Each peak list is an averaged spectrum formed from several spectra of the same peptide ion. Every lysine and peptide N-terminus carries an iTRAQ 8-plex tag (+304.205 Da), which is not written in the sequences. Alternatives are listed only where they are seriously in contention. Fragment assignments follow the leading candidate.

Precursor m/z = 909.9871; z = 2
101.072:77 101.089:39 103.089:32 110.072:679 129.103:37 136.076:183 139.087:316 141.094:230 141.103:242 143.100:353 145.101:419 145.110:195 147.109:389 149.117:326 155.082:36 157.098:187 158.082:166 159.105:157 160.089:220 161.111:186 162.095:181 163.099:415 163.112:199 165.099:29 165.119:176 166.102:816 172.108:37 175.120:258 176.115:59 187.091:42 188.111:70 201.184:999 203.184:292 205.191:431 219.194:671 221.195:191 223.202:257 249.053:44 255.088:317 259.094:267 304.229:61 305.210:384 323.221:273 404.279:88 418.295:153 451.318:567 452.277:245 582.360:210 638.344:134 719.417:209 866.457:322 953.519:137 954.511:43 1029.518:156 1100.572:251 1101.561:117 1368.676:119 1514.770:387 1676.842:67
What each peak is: 451.318 (y1); 582.360 (y2); 719.417 (y3); 953.519 (y5); 452.277 (b1); 638.344 (b3); 866.457 (b5); 1029.518 (b6); 110.072 (Imm-H); 136.076 (Imm-Y); 305.210 (tag ion); 954.511 (y5 iso1)
Match: FGELDYAHMK
Confidence: 0.99
Other possibilities: n/a
Modifications: only the fixed ones
Intensity explained: 23%
Bond coverage: 7 of 9
From protein: Chaperone protein ClpB (clpB, P63284)
Species: Escherichia coli

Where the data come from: Sample from Escherichia coli. Method used for fragmentation: HCD.